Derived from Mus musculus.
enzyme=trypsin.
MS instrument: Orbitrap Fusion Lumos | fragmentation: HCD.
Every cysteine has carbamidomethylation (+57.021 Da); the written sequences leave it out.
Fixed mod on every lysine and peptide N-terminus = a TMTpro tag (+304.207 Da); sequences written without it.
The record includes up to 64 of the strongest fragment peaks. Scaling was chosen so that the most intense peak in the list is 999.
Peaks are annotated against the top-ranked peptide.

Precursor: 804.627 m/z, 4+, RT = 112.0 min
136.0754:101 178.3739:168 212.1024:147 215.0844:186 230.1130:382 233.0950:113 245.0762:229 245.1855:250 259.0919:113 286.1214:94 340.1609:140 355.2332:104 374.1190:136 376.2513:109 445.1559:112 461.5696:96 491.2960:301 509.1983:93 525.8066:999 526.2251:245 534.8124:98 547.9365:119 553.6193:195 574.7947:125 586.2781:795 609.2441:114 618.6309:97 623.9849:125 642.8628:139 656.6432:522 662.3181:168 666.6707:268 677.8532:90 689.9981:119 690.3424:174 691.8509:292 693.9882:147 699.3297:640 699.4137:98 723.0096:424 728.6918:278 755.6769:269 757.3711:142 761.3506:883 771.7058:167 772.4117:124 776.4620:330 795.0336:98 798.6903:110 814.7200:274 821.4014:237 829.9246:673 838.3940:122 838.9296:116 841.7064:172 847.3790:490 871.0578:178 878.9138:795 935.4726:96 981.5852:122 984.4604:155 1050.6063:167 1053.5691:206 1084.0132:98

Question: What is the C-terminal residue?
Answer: L/I, that is, leucine or isoleucine.

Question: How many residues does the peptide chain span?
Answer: Peptide length = 22 residues.

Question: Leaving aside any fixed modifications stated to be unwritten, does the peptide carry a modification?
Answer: Affirmative: phosphorylation on S4.

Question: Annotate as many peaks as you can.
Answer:
245.1855: y2+
981.5852: b3+
491.2960: b3++
574.7947: b4++
691.8509: b6++
461.5696: b6+++
757.3711: b7++
821.4014: b8++
547.9365: b8+++
878.9138: b9++
586.2781: b9+++
618.6309: b10+++
984.4604: b11++
656.6432: b11+++
699.3297: b12+++
1084.0132: b13++
723.0096: b13+++
761.3506: b14+++
847.3790: b16+++
871.0578: b17+++
355.2332: y3-H2O+
1050.6063: b4-H3PO4+
525.8066: b4-H3PO4++
642.8628: b6-H3PO4++
772.4117: b8-H3PO4++
829.9246: b9-H3PO4++
935.4726: b11-H3PO4++
212.1024: int PN
215.0844: int MT-H2O
230.1130: int TQ
233.0950: int MT
245.0762: int DE
259.0919: int EE
340.1609: int PNQ
374.1190: int DEE
445.1559: int ADEE
526.2251: int PNQAD
609.2441: int PHMQD

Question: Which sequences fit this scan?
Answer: EKDS(ph)PHMQDPNQADEEAMTQII
ID confidence: 99%

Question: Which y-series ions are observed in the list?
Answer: y2.

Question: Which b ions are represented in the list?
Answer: b3, b4, b6, b7, b8, b9, b10, b11, b12, b13, b14, b16 and b17.

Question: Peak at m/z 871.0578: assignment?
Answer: m/z 871.0578 represents b17+++, namely the first 17 residues (EKDSPHMQDPNQADEEA), charge 3+.

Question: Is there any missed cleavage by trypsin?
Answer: The number of missed sites is 1: after K2.